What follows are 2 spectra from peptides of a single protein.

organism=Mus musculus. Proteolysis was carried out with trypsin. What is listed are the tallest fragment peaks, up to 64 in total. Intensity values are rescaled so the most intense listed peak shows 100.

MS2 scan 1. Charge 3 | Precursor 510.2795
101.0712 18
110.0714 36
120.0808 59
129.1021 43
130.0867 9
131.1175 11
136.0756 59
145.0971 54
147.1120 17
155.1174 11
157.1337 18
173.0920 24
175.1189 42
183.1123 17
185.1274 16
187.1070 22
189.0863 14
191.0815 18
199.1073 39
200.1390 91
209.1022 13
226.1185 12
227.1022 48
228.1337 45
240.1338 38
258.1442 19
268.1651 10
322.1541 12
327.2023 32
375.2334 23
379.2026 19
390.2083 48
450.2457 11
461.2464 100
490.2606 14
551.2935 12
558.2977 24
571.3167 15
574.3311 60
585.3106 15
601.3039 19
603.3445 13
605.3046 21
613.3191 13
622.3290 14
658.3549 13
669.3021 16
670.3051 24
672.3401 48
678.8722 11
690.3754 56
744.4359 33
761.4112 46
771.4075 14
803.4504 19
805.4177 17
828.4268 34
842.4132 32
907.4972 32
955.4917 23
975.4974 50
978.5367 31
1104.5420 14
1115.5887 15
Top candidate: TAIQHAYGLLASQR, probability 0.99
Matched peaks:
- imm(Q), 101.0712
- imm(H), 110.0714
- imm(Y), 136.0756
- a2, 145.0971
- b2, 173.0920
- y1, 175.1189
- b3-H2O, 268.1651
- y3, 390.2083
- internal AIQH, 450.2457
- y4, 461.2464
- b5, 551.2935
- y10++, 558.2977
- y5, 574.3311
- b6-NH3, 605.3046
- y11-H2O++, 613.3191
- b6, 622.3290
- y12++, 678.8722
- y7, 744.4359
- b8, 842.4132
- y8, 907.4972
- b9, 955.4917
- y9, 978.5367
- y10, 1115.5887
Probably mixed in: NLVPEFGVSSSHVR (3+, m/z 509.94): b2 228.1337, b3 327.2023, y5 585.3106, y6 672.3401, y7 771.4075, y8 828.4268, y9 975.4974, y10 1104.5420

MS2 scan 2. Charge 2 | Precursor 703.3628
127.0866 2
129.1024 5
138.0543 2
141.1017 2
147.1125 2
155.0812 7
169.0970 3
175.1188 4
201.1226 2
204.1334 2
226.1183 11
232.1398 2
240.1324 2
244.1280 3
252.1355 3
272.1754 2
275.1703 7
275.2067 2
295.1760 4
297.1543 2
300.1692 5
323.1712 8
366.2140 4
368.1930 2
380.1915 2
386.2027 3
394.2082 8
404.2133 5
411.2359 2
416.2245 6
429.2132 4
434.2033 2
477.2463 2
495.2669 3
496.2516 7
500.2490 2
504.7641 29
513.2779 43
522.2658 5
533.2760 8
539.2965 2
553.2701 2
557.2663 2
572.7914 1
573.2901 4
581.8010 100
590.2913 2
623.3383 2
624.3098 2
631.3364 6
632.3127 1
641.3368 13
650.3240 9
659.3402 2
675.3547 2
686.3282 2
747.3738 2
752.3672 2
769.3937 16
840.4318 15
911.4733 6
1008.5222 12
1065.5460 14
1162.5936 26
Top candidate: GSVPGPAAQQPPGSR, probability 0.99
Matched peaks:
- internal PG-CO, 127.0866
- internal PA-CO, 141.1017
- internal PG, 155.0812
- internal PA, 169.0970
- y1, 175.1188
- b3-H2O, 226.1183
- internal PAA, 240.1324
- b3, 244.1280
- internal PGP, 252.1355
- internal GPAA, 297.1543
- b4-H2O, 323.1712
- internal PAAQ, 368.1930
- b5-H2O, 380.1915
- internal PGPAA, 394.2082
- y4, 416.2245
- b6-H2O, 477.2463
- y5-H2O, 495.2669
- y5-NH3, 496.2516
- y10++, 504.7641
- y5, 513.2779
- internal PGPAAQ, 522.2658
- y11++, 533.2760
- y12-H2O++, 572.7914
- y12-NH3++, 573.2901
- y12++, 581.8010
- y6-NH3, 624.3098
- y13++, 631.3364
- y6, 641.3368
- b9-H2O, 747.3738
- y7-NH3, 752.3672
- y7, 769.3937
- y8, 840.4318
- y9, 911.4733
- y10, 1008.5222
- y11, 1065.5460
- y12, 1162.5936

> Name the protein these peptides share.
Two pore calcium channel protein 1 (Tpcn1, Q9EQJ0).

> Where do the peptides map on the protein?
TAIQHAYGLLASQR (341-354), GSVPGPAAQQPPGSR (796-810).

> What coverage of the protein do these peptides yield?
4% coverage, from 29 of 817 residues.